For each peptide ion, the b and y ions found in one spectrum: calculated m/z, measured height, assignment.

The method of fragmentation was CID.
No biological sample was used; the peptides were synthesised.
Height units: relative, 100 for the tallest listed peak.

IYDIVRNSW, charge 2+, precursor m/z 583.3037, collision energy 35
205.097 16 y1
277.155 30 b2
292.129 6 y2
387.716 3 y6^2
392.182 41 b3
406.172 5 y3
445.230 1 y7^2
481.259 7 b8^2
505.266 19 b4
526.762 6 y8^2
562.273 43 y4
604.334 12 b5
661.342 63 y5
760.435 15 b6
774.426 23 y6
874.478 9 b7
889.453 100 y7
961.510 39 b8
1052.516 7 y8

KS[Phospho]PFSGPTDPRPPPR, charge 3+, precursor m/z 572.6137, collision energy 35
360.219 100 y6^2
466.277 7 y4
540.222 32 b4
545.294 3 y10^2
710.870 4 y13^2
719.431 1 y6
997.403 18 b9

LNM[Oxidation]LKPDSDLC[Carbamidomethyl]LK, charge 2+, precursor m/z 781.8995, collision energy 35
228.134 3 b2
260.197 3 y2
375.170 18 b3
414.718 1 b7^2
420.228 3 y3
488.254 18 b4
533.312 18 y4
572.289 1 b10^2
616.349 6 b5
648.339 3 y5
652.305 42 b11^2
668.336 8 y11^2
708.847 3 b12^2
735.371 15 y6
828.428 7 b7
947.450 100 y8
1030.487 12 b9
1075.545 14 y9
1143.571 3 b10
1188.629 6 y10
1303.602 3 b11
1416.686 3 b12

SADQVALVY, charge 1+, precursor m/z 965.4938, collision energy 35
501.230 4 b5
572.267 5 b6
685.352 32 b7
784.420 100 b8

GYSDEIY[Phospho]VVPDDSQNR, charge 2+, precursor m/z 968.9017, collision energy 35
504.252 3 y4
619.279 4 y5
665.278 3 b6
734.306 2 y6
815.343 1 y13^2
831.359 100 y7
908.307 5 b7
930.428 22 y8
940.391 2 y15^2
1007.376 13 b8
1029.496 8 y9
1106.444 43 b9
1272.526 10 y10
1385.610 3 y11